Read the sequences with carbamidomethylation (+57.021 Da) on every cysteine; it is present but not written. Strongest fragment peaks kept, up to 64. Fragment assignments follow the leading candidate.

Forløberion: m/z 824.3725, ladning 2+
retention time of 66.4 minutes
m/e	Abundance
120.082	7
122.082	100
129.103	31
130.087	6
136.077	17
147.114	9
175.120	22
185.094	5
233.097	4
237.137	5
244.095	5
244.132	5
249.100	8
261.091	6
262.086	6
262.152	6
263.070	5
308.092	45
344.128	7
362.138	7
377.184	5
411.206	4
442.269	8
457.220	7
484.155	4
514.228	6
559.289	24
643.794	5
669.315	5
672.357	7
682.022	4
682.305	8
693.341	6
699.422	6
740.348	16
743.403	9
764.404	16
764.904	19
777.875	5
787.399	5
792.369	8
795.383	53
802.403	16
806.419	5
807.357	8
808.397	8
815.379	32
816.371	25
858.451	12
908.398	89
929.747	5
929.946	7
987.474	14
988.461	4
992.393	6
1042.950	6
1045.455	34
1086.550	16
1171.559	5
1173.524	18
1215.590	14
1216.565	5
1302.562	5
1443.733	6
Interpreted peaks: 682.305 y5; 908.398 y7; 1045.455 y8; 1173.524 y9; 643.794 y10++; 261.091 b2; 362.138 b3; 740.348 b6; 514.228 y8-H2O++; 344.128 b3-H2O; 457.220 b4-H2O; 233.097 a2; 136.077 Y immonium
Suggested sequence: EMTIQHPESCYRP (prob. 99%)
Mods: only the fixed ones
Chemical formula: C69H106N20O23S2
Precursor error: +7.5 ppm
Intensity explained: 26%
Bond coverage: 6 of 12

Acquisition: Organisms in this study: Ixodes scapularis and Oryctolagus cuniculus. Protein digestion was performed with trypsin. Instrument | Q Exactive HF.